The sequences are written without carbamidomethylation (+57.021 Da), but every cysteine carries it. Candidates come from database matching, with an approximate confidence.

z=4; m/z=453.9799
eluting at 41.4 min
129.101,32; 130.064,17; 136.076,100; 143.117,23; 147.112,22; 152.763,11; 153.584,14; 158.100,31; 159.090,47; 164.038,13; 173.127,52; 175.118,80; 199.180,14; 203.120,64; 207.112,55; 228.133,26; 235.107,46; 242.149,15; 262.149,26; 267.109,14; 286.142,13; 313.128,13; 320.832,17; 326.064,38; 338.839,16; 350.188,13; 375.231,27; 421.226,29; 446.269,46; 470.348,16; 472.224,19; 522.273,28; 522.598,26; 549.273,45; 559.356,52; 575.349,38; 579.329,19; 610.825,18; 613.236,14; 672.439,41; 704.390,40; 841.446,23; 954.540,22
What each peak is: 175.118 (y1) | 262.149 (y2) | 375.231 (y3) | 575.349 (y5) | 704.390 (y6) | 841.446 (y7) | 421.226 (y7 2+) | 954.540 (y8) | 610.825 (y10 2+) | 203.120 (a2) | 136.076 (Y immonium)
Plausible peptides:
  MVQAYHEIHETVLSR (99%)
Formula: C79H125N23O24S
Mass error: -4.6 ppm
Bond coverage: 8 of 14
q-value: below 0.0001
Precursor neutral mass: 1811.890 Da

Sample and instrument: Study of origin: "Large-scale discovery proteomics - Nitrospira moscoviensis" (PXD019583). The sample analysed here came from Nitrospira moscoviensis. Conditions of this sample: run type: fraction series; strain: M-1; genome: NZ_CP011801.1; material: cells; medium: NOB mineral salts medium with nitrite; setting: membrane bioreactor, steady state; extract: soluble protein fraction, high pH reversed-phase fractionated; fraction: high pH fraction 8. Proteins were cut into peptides with trypsin. Instrument of acquisition: Q Exactive.